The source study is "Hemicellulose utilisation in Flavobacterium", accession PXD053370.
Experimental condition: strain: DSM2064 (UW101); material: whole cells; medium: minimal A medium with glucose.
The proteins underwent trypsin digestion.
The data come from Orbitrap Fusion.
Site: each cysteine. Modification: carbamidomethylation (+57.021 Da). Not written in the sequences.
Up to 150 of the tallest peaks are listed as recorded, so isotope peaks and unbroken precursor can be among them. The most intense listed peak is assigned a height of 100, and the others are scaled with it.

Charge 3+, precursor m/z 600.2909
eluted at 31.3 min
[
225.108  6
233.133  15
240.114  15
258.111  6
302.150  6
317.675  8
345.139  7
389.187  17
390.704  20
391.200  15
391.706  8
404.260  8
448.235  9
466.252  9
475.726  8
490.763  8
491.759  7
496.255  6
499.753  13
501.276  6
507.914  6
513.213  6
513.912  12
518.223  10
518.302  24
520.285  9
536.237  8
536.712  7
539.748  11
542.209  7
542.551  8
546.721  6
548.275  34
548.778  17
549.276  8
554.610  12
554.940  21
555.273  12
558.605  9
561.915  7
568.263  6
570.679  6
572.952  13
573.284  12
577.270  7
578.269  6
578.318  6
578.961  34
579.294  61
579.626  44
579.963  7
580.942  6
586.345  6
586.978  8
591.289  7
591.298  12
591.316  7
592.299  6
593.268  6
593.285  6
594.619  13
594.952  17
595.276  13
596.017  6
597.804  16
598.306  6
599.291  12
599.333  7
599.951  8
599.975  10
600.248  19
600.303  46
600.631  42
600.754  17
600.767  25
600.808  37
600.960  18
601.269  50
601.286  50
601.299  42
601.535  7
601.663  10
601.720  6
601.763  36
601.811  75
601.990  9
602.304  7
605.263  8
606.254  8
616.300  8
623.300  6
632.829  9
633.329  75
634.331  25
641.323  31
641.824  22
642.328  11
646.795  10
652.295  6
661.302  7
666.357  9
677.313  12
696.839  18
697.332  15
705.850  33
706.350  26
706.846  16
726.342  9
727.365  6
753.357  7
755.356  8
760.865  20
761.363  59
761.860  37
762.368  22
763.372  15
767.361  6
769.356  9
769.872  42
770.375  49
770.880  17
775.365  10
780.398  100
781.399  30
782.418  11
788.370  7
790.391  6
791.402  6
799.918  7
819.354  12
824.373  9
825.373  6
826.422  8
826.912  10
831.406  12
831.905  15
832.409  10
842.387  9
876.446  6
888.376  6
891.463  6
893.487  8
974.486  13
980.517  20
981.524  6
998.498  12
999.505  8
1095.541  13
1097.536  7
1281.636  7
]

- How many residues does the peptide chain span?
  Residue count: 15.

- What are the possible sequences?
  M[+15.9949]LQESVDSLFDNTRK - confident, 99%

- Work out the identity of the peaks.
    780.398 y6
  633.329 y5
  579.294 precursor-64^3+i
  761.363 y13-17^2
  770.375 y13^2+i
  579.626 precursor-64^3+2i
  769.872 y13^2
  761.860 y13-17^2+i
  578.961 precursor-64^3
  548.275 y9^2
  705.850 y12^2
  641.323 y11^2
  781.399 y6+i
  706.350 y12^2+i
  634.331 y5+i
  518.302 y4
  641.824 y11^2+i
  762.368 y13-17^2+2i
  390.704 y6^2
  980.517 y8
  760.865 y13-18^2
  696.839 y12-18^2
  594.952 precursor-17^3+i
  548.778 y9^2+i
  770.880 y13^2+2i
  389.187 b3
  597.804 y10^2
  706.846 y12^2+2i
  233.133 a2
  697.332 y12-17^2
  594.619 precursor-17^3
  1095.541 y9
  819.354 b7
  642.328 y11^2+2i
  518.223 b4
  842.387 b8-64
  404.260 y3
  549.276 y9^2+2i
  893.487 y7
  755.356 b7-64
  605.263 b5
  616.300 y5-17
  490.763 y8^2
  826.422 y14^2
  579.963 precursor-64^3+3i
  1281.636 y11
  345.139 internal-QES
  876.446 y7-17
  981.524 y8+i
  501.276 y4-17
  888.376 b8-18
  598.306 y10^2+i

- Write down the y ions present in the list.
  y3, y4, y5, y6, y7, y8, y9, y10, y11, y12, y13 and y14.

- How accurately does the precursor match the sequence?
  theoretical_mz=600.2928; error=-3.2 ppm.

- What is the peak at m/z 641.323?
  m/z 641.323 is y11^2: the last 11 residues (SVDSLFDNTRK), charge 2+.